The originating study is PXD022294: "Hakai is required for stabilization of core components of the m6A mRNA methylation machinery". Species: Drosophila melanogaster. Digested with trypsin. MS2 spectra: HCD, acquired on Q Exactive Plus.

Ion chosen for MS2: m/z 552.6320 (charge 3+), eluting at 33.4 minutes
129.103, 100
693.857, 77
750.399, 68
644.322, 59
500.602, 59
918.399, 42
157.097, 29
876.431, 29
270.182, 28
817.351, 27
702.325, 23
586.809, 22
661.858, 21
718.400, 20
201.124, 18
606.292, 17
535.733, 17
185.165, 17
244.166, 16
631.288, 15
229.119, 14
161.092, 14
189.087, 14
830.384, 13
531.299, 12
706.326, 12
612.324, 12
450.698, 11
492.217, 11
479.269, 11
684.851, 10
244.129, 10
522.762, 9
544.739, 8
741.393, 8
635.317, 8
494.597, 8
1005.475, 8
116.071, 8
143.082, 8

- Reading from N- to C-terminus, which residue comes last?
  Residue: lysine (K).

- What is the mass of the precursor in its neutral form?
  By the relation M = (m/z − 1.00728) × 3, M is 1654.874 Da.

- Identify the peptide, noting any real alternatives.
  GVIVDKTLSHSQM[+15.9949]PK (prob. 99%)

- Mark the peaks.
  129.103: a2 | 157.097: b2 | 201.124: int(LS) | 244.129: int(DK) | 244.166: y2 | 270.182: b3 | 500.602: y13+++ | 522.762: y9++ | 531.299: precursor-CH4SO+++ | 586.809: y10++ | 606.292: y5 | 612.324: y11-CH4SO++ | 635.317: y11-H2O++ | 644.322: y11++ | 661.858: y12-CH4SO++ | 684.851: y12-H2O++ | 693.857: y12++ | 718.400: y13-CH4SO++ | 741.393: y13-H2O++ | 750.399: y13++ | 830.384: y7